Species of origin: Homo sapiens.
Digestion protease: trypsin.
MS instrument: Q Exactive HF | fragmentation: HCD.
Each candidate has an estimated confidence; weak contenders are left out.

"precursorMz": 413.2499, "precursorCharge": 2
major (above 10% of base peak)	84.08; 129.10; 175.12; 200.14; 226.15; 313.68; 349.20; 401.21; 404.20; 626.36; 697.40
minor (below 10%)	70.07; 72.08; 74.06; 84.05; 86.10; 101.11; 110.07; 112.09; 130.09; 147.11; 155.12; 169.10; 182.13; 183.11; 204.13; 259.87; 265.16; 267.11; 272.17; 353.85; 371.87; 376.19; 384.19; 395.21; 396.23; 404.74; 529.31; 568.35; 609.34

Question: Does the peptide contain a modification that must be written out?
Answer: The answer is no.

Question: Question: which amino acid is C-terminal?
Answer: It is arginine (R).

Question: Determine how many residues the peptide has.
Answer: Residue count: 7.

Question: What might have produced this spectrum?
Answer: {"KAPKPER": "99%"}

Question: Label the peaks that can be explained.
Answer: 626.36 -> y5 | 313.68 -> y5++ | 84.08 -> immonium K-NH3 | 401.21 -> y3 | 349.20 -> y6++ | 200.14 -> b2 | 697.40 -> y6 | 226.15 -> internal-PK | 175.12 -> y1 | 70.07 -> immonium P | 183.11 -> b2-NH3 | 101.11 -> a1 | 182.13 -> b2-H2O | 529.31 -> y4 | 265.16 -> y4++ | 384.19 -> y3-NH3 | 84.05 -> immonium E-H2O | 169.10 -> internal-AP | 112.09 -> immonium R-NH3 | 609.34 -> y5-NH3

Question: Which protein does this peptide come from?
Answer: RNA polymerase-associated protein CTR9 homolog (CTR9, Q6PD62), residues 993 to 999.

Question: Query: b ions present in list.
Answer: b2.

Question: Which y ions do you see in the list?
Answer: y1, y3, y4, y5 and y6.

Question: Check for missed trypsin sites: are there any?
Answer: Yes; the enzyme missed 1, after K1.